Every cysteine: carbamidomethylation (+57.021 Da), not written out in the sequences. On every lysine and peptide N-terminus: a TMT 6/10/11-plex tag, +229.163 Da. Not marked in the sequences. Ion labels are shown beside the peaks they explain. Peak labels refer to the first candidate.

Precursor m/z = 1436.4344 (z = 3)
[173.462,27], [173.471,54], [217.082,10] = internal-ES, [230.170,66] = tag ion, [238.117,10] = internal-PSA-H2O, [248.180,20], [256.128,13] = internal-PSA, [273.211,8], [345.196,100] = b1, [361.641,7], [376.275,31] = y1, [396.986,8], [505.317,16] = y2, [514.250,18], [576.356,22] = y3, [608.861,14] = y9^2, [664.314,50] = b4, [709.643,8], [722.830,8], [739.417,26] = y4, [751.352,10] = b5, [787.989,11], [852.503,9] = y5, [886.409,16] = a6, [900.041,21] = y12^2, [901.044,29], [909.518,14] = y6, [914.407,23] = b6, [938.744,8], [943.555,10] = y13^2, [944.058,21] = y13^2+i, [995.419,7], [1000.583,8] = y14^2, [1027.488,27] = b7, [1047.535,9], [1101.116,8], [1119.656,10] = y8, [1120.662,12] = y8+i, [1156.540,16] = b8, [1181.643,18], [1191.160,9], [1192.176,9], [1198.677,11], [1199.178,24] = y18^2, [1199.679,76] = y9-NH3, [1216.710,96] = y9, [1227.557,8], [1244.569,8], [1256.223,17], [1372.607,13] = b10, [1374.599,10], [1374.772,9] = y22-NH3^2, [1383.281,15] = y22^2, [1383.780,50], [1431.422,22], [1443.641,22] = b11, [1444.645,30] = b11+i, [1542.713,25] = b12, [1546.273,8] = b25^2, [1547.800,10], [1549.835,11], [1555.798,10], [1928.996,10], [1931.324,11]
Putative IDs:
1. N[Deamidated]GFDSYIESEAVPSALPTAQNSPQKPPLGLYAEK (90%)
PTMs: deamidation on N1
Theoretical neutral mass: 4306.2618 Da
Intensity explained: 66%
Cleavages seen: 21 of 33
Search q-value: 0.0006
Organism: Chaetomium thermophilum
Neutral mass: 4306.281 Da

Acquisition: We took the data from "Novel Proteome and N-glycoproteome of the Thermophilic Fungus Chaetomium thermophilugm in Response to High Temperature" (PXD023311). Organism(s): Thermochaetoides thermophila. Experimental condition: strain: CGMCC 3.17990; material: mycelium; medium: CCM medium; time: 3 days growth; temperature: 30, 50 and 55 °C mixed in one TMT set; fraction: 2. Proteolysis: trypsin. Acquired on Q Exactive Plus with HCD.